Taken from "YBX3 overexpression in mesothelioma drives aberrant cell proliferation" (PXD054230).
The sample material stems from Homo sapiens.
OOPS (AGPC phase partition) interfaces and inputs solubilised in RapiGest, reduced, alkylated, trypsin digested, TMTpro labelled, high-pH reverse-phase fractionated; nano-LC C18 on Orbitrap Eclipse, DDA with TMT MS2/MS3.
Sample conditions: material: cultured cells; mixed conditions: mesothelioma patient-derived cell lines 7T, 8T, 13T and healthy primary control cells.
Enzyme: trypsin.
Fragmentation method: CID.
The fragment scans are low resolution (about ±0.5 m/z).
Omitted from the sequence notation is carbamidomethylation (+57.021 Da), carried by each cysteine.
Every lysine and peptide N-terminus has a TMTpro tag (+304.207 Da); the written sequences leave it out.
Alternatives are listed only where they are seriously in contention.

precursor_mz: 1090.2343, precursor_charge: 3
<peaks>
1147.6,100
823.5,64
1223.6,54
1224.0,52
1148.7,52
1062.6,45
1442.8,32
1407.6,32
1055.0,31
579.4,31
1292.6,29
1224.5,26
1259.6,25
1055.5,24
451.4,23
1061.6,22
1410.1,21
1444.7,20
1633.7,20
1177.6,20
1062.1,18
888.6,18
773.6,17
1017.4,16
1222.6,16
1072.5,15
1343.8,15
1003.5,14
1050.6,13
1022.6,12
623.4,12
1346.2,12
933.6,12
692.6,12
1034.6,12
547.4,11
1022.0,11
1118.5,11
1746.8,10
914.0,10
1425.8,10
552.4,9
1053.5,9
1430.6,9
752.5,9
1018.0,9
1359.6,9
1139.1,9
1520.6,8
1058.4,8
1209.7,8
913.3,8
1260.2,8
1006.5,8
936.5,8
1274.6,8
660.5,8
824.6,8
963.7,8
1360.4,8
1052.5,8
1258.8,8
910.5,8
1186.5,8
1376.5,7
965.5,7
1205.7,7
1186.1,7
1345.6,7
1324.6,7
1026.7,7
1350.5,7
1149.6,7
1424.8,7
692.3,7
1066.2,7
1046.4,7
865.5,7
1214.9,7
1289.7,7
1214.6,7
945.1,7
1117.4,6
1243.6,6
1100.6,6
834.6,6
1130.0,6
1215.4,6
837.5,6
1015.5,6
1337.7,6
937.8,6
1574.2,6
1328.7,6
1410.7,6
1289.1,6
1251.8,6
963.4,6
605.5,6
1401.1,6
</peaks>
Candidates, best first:
- LTSDPTDIPVVCLESDN(+0.98)GNIMIQK (probable, 95%)
Formula: C128[13C]14H236N30[15N]4O48S2
Precursor error: -1.6 ppm
Explained intensity: 40%
From protein: Ragulator complex protein LAMTOR5 (LAMTOR5, O43504)
Protein positions: 55-78
Fragment annotation: {"451.4": "y1", "579.4": "y2", "692.6": "y3", "823.5": "y4", "824.6": "y4 iso1", "914.0": "y13 2+ or b14-H2O 2+", "936.5": "y5", "963.7": "y14 2+", "1034.6": "b7", "1050.6": "y6", "1052.5": "y16-H2O 2+", "1061.6": "y16 2+", "1072.5": "b17-H2O 2+", "1118.5": "y17 2+", "1147.6": "b8", "1148.7": "b8 iso1", "1205.7": "y8-NH3", "1214.6": "b20-H2O 2+", "1222.6": "y8", "1223.6": "b20 2+", "1274.6": "y20 2+", "1289.1": "b21 2+", "1337.7": "y9", "1343.8": "b10", "1345.6": "b22 2+", "1410.1": "b23 2+", "1442.8": "b11"}